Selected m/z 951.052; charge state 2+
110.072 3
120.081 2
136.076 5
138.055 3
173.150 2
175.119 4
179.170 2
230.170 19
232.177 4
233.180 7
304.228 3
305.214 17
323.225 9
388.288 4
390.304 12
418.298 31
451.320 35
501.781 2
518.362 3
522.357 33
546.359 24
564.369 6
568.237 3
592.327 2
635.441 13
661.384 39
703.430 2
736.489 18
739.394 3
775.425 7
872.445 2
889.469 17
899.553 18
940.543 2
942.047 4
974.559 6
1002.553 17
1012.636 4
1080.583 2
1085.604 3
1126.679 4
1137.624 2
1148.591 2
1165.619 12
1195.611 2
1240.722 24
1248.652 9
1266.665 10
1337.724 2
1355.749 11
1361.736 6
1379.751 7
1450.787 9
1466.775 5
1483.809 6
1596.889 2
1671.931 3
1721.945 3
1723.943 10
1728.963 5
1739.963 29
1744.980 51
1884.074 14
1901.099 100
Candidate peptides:
1. (+304.21)-LQN(+0.98)NNIYTIAK(+304.21) (prob. 99%)
Calculated monoisotopic mass: 1900.0915 Da; Intensity explained: 71%; Backbone bonds with an ion: 10 of 10; From protein: AP complex subunit beta (LOC103054037, A0A9F3W2T9); Protein positions: 867-877; Observed mass: 1900.089 Da; Order not shown by the fragments: none
Fragment matches: precursor at 1901.099, b3 at 661.384, y1 at 451.320, y2 at 522.357, b1 at 418.298, y8 at 1240.722, b2 at 546.359, y4 at 736.489, y5 at 899.553, b5 at 889.469, cleaved tag at 305.214, b6 at 1002.553, y3 at 635.441, b7 at 1165.619, a1 at 390.304, y9 at 1355.749, b8 at 1266.665, b10 at 1450.787, b8-18 at 1248.652, b4 at 775.425, b9 at 1379.751, a6 at 974.559, b9-18 at 1361.736, y10 at 1483.809, imm Y at 136.076, y10-17 at 1466.775, precursor-18^2 at 942.047, y7 at 1126.679, y6 at 1012.636, a2 at 518.362, a7 at 1137.624, b7-17 at 1148.591, b5-17 at 872.445

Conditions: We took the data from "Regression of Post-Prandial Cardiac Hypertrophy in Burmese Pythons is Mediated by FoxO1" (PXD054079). In terms of species, the sample is from Python bivittatus. Conditions of this sample: material: heart ventricle tissue; mixed: pooled feeding timepoints (TMT multiplex). Digested with trypsin. Measured on Q Exactive HF-X. Fragments with a clear isotope pattern were recalculated as singly charged ions.